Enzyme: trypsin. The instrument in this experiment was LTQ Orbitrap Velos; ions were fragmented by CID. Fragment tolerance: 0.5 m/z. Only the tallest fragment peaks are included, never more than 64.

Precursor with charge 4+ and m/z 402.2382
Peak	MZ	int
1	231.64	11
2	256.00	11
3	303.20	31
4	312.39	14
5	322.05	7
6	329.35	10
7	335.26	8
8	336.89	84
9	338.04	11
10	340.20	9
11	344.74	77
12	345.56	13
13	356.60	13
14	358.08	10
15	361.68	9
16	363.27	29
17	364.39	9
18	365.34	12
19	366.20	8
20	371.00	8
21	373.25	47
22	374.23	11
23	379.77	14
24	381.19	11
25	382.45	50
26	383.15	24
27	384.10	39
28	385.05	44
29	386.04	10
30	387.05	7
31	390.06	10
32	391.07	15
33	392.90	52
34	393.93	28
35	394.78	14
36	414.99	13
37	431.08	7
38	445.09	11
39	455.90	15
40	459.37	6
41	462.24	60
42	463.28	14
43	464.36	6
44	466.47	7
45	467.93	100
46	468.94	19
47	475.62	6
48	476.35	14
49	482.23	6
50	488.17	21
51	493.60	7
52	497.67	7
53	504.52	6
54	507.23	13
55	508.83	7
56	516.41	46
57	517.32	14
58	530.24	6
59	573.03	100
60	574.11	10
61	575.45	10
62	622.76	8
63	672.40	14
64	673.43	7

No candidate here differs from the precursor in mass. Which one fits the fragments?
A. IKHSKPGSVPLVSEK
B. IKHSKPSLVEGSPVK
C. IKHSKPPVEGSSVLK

A

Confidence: 99%
Peak labels: 336.89 y6++, 344.74 b10+++, 363.27 y3, 364.39 y3 isotope, 382.45 b11+++, 462.24 y4, 463.28 y4 isotope, 466.47 b4, 467.93 b9++, 516.41 b10++, 573.03 b11++, 575.45 y5, 672.40 y6